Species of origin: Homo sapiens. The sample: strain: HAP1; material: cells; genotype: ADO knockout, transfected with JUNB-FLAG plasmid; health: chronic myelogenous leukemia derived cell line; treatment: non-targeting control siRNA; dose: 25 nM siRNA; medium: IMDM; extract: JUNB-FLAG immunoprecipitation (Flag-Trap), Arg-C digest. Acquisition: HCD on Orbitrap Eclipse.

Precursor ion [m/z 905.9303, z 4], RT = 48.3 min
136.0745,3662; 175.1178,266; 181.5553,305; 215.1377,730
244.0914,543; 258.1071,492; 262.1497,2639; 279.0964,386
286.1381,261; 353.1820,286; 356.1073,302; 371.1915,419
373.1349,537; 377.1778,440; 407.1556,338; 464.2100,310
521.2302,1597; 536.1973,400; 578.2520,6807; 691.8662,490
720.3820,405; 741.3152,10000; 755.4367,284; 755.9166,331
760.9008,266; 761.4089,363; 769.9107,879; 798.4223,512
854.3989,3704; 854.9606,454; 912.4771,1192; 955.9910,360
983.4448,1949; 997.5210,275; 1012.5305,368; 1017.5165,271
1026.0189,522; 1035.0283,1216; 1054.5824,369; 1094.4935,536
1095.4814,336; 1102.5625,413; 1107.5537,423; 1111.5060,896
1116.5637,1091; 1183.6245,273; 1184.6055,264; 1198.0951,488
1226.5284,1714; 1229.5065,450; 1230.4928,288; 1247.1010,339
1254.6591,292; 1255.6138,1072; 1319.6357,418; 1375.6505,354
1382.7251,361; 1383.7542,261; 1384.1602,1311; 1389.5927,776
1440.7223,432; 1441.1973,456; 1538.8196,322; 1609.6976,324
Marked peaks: 175.1178 = y1, 262.1497 = y2, 377.1778 = y3, 464.2100 = y4, 521.2302 = y5, 578.2520 = y6, 741.3152 = y7, 854.3989 = y8, 983.4448 = y9, 1111.5060 = y10, 1226.5284 = y11, 1389.5927 = y12, 1609.6976 = y14, 371.1915 = b3, 755.4367 = b7, 1054.5824 = b10, 1183.6245 = b11, 1254.6591 = b12, 1382.7251 = b13, 691.8662 = b13(2+), 720.3820 = b14(2+), 1538.8196 = b15, 769.9107 = b15(2+), 798.4223 = b16(2+), 854.9606 = b17(2+), 912.4771 = b18(2+), 955.9910 = b19(2+), 1035.0283 = b21(2+), 1116.5637 = b22(2+), 1198.0951 = b23(2+), 1255.6138 = b24(2+), 1319.6357 = b25(2+), 1384.1602 = b26(2+), 353.1820 = b3-H2O, 760.9008 = b15-H2O(2+), 761.4089 = b15-NH3(2+), 997.5210 = b20-H2O(2+), 1026.0189 = b21-H2O(2+), 1107.5537 = b22-H2O(2+), 1247.1010 = b24-NH3(2+), 1375.6505 = b26-NH3(2+), 215.1377 = a2, 244.0914 = int DQ, 258.1071 = int QE, 279.0964 = int YD, 286.1381 = int GLD, 373.1349 = int DQE, 407.1556 = int YDQ, 536.1973 = int YDQE, 136.0745 = immonium Y
Putative peptide: EIQGKKAALDEAQGVGLDSTGYYDQEIYGGSDSR (99%)
Precursor error: +0.2 ppm
Bonds covered: 26 of 33
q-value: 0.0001
Protein match: Splicing factor 3B subunit 1 (SF3B1, O75533)
Position in protein: 17-50
Taxon: Homo sapiens